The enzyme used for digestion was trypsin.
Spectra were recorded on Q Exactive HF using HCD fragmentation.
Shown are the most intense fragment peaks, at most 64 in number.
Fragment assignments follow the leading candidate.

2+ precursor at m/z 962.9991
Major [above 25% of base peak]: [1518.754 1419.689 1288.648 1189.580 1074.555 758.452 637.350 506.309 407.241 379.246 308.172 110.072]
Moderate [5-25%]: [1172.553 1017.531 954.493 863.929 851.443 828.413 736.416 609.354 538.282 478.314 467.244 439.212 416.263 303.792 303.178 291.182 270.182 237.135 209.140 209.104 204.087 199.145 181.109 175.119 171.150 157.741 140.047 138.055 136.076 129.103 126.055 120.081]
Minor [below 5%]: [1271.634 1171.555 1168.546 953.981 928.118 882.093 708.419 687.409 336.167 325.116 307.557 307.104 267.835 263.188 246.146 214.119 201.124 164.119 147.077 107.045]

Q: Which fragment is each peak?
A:
ion	m/z
imm H	110.072
a2	171.150
y1	175.119
internal AH-CO	181.109
b2	199.145
internal SL	201.124
internal AH	209.104
internal HV-CO	209.140
internal HV	237.135
b3	270.182
y2	303.178
internal VAH	308.172
a4	379.246
b4	407.241
y3	416.263
internal AHVM	439.212
internal HVMV	467.244
a5	478.314
b5	506.309
a6	609.354
b6	637.350
y6	687.409
a7	708.419
b7	736.416
y7	758.452
y16 2+	828.413
b8	851.443
y17 2+	863.929
prec-NH3 2+	954.493
y10	1017.531
y11	1074.555
y12-NH3	1172.553
y12	1189.580
y13-NH3	1271.634
y13	1288.648
y14	1419.689
y15	1518.754

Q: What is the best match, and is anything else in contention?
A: VVAHVMVN(deam)GGSDAASLLQR
Confidence in the match: 0.99

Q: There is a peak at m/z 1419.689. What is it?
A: Ion: y14. m/z: 1419.689. Corresponds to the last 14 residues (MVNGGSDAASLLQR), charge 1+.

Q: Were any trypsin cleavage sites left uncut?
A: None were missed.

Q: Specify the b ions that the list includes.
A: b2, b3, b4, b5, b6, b7 and b8.

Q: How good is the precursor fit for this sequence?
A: m/z calculated: 962.9991. Resulting error: 0.0 ppm.